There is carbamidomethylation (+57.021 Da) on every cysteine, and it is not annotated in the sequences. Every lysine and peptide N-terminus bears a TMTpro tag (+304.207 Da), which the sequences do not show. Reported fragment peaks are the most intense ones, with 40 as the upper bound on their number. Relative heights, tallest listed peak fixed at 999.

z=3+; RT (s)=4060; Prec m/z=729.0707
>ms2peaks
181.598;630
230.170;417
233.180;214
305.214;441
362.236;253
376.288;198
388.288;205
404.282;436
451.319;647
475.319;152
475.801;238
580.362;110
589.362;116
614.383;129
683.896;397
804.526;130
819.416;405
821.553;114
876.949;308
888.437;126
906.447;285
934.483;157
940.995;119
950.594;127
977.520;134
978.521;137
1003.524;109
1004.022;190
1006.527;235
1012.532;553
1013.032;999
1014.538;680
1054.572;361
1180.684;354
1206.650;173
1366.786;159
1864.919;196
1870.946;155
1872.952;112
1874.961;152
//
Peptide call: GLNS(fo)DSVTEETLRK
Probability: 90%
Molecular formula: C80[13C]14H159N21[15N]4O33
Precursor error: +0.9 ppm
Explained intensity: 36%
Bond coverage: 9 of 13
From protein: Carbamoyl-phosphate synthase [ammonia], mitochondrial (Cps1, Q8C196)
Order not fixed by the main ion series: S4-D5, T8-E9, T11-R13
Fragment assignments:
451.32,y1 +K
821.55,y4 +TLR
950.59,y5 +E
475.80,y5 2+
1180.68,y7 +TE
1366.79,y9 +SV
683.90,y9 2+
362.24,b1 +G
475.32,b2 +L
589.36,b3 +N
819.42,b5 +S(fo)D
906.45,b6 +S
804.53,y4-NH3
888.44,b6-H2O
305.21,intact tag

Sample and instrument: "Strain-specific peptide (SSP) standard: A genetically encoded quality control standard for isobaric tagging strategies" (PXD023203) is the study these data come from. The sample derives from Mus musculus. A TMTpro 16-plex reference sample built from liver proteomes of eight genetically divergent mouse strains serves as a standard to measure reporter-ion interference, using peptides carrying strain-specific missense variants. The same mixed standard was injected in triplicate with three acquisition methods (high-resolution MS2, SPS-MS3, real-time-search MS3), each with and without FAIMS ion mobility. Conditions of this sample: material: liver; mixed channels: liver from 8 mouse strains (129S1/SvImJ, A/J, C57BL/6J, CAST/EiJ, NOD/ShiLtJ, NZO/HlLtJ, PWK/PhJ, WSB/EiJ). Digested with trypsin. The peptide ions were fragmented by HCD; the mass spectrometer was Orbitrap Eclipse.